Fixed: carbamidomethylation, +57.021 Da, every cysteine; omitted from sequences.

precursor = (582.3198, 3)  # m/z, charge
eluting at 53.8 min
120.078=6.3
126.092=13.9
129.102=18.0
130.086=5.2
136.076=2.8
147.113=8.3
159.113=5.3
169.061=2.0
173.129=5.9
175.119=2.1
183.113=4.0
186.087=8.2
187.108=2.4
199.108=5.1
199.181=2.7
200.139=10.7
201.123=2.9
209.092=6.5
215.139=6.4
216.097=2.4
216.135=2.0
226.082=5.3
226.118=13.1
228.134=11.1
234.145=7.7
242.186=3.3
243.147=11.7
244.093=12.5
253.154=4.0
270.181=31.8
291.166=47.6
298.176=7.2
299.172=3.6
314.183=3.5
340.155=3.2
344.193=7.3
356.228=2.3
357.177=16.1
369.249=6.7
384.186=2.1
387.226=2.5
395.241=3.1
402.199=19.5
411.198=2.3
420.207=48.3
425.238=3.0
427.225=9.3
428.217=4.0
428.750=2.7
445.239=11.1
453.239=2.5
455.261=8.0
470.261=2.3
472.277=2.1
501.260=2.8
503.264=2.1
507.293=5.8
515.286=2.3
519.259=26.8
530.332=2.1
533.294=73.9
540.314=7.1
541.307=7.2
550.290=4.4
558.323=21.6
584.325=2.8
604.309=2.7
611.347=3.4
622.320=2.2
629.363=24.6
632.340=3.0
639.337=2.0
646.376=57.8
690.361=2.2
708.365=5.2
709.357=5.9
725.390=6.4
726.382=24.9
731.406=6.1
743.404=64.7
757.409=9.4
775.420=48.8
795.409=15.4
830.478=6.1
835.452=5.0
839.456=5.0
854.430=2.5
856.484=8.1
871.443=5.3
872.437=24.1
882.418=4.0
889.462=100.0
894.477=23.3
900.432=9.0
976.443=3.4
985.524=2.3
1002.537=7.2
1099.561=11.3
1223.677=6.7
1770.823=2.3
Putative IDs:
1. NKTTIANINELIEGSK (prob. 99%)
Mods: none
Formula: C74H129N21O27
Monoisotopic mass: 1743.9367 Da
Mass error: +0.5 ppm
Matched intensity: 73%
Backbone bonds with an ion: 14 of 15
Species: Plasmodium falciparum
Observed mass: 1743.938 Da
Stretches of unproven order: N1-K2
Annotated peaks: 129.102 = y1-H2O | 130.086 = y1-NH3 | 147.113 = y1 | 186.087 = int AN | 200.139 = int NI-CO | 215.139 = int TI | 216.097 = int NE-CO | 216.135 = y2-H2O | 226.082 = int NE-H2O | 226.118 = b2-NH3 | 228.134 = int NI | 234.145 = y2 | 243.147 = b2 | 244.093 = int NE | 291.166 = y3 | 299.172 = int IAN | 344.193 = b3 | 357.177 = int INE | 387.226 = int TTIA | 402.199 = y4-H2O | 420.207 = y4 | 427.225 = b4-H2O | 428.217 = b4-NH3 | 428.750 = b8 2+ | 445.239 = b4 | 470.261 = int INEL | 515.286 = y5-H2O | 530.332 = a5 | 533.294 = y5 | 540.314 = b5-H2O | 550.290 = b10 2+ | 558.323 = b5 | 611.347 = b6-H2O | 629.363 = b6 | 646.376 = y6 | 725.390 = b7-H2O | 726.382 = b7-NH3 | 743.404 = b7 | 757.409 = y7-H2O | 775.420 = y7 | 839.456 = b8-NH3 | 856.484 = b8 | 871.443 = y8-H2O | 872.437 = y8-NH3 | 889.462 = y8 | 985.524 = y9-NH3 | 1002.537 = y9 | 1099.561 = b10

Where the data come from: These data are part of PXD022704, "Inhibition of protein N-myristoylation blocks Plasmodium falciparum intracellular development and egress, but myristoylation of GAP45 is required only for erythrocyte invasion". The biological material was derived from Plasmodium falciparum 3D7. Sample conditions: strain: 3D7; material: schizont-stage parasites (saponin-lysed infected erythrocytes); treatment: vehicle (DMSO); time: 11 hours labelling, 34 to 45 hours post-invasion; medium: RPMI 1640 with Albumax II; extract: YnMyr-labelled proteins, neutravidin enriched. Enzymatic digestion was performed using trypsin. The experiment used Q Exactive as its mass spectrometer.